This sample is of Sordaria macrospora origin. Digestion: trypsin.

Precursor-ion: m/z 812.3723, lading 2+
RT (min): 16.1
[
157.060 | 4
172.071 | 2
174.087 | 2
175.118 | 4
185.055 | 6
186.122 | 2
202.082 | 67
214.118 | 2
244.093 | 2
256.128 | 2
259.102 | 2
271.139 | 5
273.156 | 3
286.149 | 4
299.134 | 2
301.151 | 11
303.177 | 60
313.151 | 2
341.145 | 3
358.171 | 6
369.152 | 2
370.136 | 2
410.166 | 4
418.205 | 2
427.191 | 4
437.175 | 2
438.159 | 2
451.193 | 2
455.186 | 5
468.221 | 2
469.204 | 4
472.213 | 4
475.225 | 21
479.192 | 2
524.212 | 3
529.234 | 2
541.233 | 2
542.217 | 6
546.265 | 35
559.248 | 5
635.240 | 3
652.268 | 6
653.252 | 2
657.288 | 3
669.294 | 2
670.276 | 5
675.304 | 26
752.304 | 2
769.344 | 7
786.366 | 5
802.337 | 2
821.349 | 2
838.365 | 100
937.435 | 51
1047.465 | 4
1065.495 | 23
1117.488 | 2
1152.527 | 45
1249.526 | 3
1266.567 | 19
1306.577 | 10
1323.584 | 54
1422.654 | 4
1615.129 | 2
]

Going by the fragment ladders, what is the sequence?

Since the precursor at m/z 812.3723 has charge 2+, its neutral mass is 1622.730 Da.

In the y series, reading runs from the C-terminus and begins at water plus a proton (19.018):
y1 175.118: +156.100 = R
y2 303.177: +128.059 = Q
y3 418.205: +115.028 = D
y4 475.225: +57.020 = G
y5 546.265: +71.040 = A
y6 675.304: +129.039 = E
y7 838.365: +163.061 = Y
y8 937.435: +99.070 = V
y9 1065.495: +128.060 = Q
y10 1152.527: +87.032 = S
y11 1266.567: +114.040 = N
y12 1323.584: +57.017 = G
y13 1422.654: +99.070 = V
Delta (MH+ - last y): 201.08 = a gap, perhaps N + S

In the b series, reading runs from the N-terminus and begins at a proton (1.007):
b2 202.082: +201.075 = a gap, perhaps N + S
b3 301.151: +99.069 = V
b4 358.171: +57.020 = G
b5 472.213: +114.042 = N
b6 559.248: +87.035 = S
b8 786.366: +227.118 = a gap, perhaps L/I + N, or Q + V

Sequence with mass gaps: {201.075}VGNSQVYEAGDQR.

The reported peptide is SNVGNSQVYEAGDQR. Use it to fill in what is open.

The gap of 201.075 is SN, calculated 201.075.
The peptide's calculated mass is 1622.728 Da.

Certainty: very strong, 99%
Fragment matches: 838.37 is y7; 202.08 is b2; 303.18 is y2; 1323.58 is y12; 937.44 is y8; 1152.53 is y10; 546.27 is y5; 675.30 is y6; 1065.50 is y9; 475.23 is y4; 1266.57 is y11; 301.15 is b3; 769.34 is b8-NH3; 358.17 is b4; 542.22 is b6-NH3; 185.06 is b2-NH3; 455.19 is b5-NH3; 670.28 is b7-NH3; 786.37 is b8; 271.14 is internal-NVG; 559.25 is b6; 1422.65 is y13; 472.21 is b5; 175.12 is y1; 286.15 is y2-NH3; 341.15 is b4-NH3; 657.29 is y6-H2O; 273.16 is a3; 541.23 is b6-H2O; 259.10 is internal-GNS; 186.12 is internal-NV-CO; 418.21 is y3; 172.07 is internal-GN; 669.29 is b7-H2O; 214.12 is internal-NV; 174.09 is a2; 529.23 is y5-NH3; 244.09 is internal-DQ